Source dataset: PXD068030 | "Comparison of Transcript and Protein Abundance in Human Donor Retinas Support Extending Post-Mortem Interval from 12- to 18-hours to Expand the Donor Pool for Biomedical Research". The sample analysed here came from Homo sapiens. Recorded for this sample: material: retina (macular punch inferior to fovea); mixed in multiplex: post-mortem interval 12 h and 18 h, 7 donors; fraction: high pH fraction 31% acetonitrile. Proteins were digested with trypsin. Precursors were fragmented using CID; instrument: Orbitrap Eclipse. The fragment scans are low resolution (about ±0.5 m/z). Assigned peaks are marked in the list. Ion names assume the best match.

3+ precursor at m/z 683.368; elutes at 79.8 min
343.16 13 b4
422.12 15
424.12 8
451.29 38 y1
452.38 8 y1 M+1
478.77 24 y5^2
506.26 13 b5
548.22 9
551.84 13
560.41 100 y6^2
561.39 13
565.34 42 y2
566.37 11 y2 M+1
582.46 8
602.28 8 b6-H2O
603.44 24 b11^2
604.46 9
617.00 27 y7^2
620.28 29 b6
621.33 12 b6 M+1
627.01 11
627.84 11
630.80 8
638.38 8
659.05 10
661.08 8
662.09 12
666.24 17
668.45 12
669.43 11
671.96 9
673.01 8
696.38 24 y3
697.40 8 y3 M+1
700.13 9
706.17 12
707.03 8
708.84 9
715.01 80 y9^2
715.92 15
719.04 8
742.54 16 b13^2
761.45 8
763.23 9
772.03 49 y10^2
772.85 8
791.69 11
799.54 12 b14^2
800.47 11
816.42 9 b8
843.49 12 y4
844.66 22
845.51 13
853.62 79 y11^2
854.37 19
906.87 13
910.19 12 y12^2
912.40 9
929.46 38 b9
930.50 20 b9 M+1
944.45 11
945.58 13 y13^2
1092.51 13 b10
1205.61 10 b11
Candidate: SAAIYNPVIYIM[Oxidation]MNK[TMTpro] (95%)
Mods: oxidation on M12 and a TMTpro tag on K15
Molecular formula: C87[13C]7H151N19[15N]2O25S2
Monoisotopic mass: 2047.0807 Da
Explained intensity: 65%
Bonds covered: 12 of 14
From protein: Rhodopsin (RHO, P08100)